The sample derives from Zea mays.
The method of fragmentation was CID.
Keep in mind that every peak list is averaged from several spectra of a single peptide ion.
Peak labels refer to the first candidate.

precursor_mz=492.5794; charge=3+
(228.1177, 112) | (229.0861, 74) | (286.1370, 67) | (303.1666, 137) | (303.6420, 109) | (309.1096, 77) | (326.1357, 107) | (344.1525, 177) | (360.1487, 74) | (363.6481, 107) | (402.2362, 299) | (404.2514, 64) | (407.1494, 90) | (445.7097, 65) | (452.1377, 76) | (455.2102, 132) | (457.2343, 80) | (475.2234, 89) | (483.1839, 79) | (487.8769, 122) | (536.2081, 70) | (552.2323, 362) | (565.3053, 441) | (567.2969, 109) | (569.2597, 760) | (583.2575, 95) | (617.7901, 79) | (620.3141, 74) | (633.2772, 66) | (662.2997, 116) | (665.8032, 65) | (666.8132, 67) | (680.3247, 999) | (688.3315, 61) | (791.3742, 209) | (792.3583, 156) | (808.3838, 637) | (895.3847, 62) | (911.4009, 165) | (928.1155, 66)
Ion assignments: {"y2 +QR": 303.1666, "y3 +V": 402.2362, "y4 +Y": 565.3053, "y5 +D": 680.3247, "y6 +Q": 808.3838, "b4": 455.2102, "b4^2": 228.1177, "b5 +N": 569.2597, "b8 +VQD": 911.4009, "y2-NH3": 286.1370, "y5-H2O": 662.2997, "y6-NH3": 791.3742, "y7-NH3^2": 445.7097, "y11-NH3^2": 665.8032, "b5-NH3": 552.2323, "int(NN)": 229.0861, "int(PNN)": 326.1357, "int(QDY)": 407.1494}
Proposed peptides:
* KDPNNVQDYVQR (confidence 99%)
Modifications: none
Formula: C62H98N20O22
Theoretical neutral mass: 1474.7165 Da
Share of listed intensity explained: 71%
Bonds covered: 7 of 11